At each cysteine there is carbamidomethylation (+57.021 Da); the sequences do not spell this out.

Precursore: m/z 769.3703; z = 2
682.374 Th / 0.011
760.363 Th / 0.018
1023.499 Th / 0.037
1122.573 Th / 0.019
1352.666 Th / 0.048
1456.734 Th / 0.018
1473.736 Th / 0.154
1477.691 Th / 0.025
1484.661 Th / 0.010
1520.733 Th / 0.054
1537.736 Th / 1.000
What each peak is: 682.374 [y6]; 1023.499 [y9]; 1122.573 [y10]; 1352.666 [y12]; 760.363 [parent-H2O 2+]; 1537.736 [parent]
Best candidate: ANTEVGHM[Oxidation]LTFSSK
Match confidence: 90%
Intensity explained: 81%
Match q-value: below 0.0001
Neutral mass: 1536.726 Da
Order taken from the database: A1-N2, T3-E4, G6-M8, L9-K14

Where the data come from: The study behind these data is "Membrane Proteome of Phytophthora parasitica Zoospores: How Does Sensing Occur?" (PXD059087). This sample is of Phytophthora nicotianae origin. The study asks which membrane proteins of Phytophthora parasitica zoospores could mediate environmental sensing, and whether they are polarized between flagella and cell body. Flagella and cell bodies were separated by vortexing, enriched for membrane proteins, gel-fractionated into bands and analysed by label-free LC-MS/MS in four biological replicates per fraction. Recorded for this sample: material: zoospore flagella membrane fraction; time: zoospore stage; medium: V8 liquid medium, then 2% water agar for 7 days, zoospores released in water; extract: membrane-enriched (Mem-PER), SDS-PAGE gel band in-gel tryptic digest. The enzyme used for digestion was trypsin. Spectrometer: timsTOF Pro.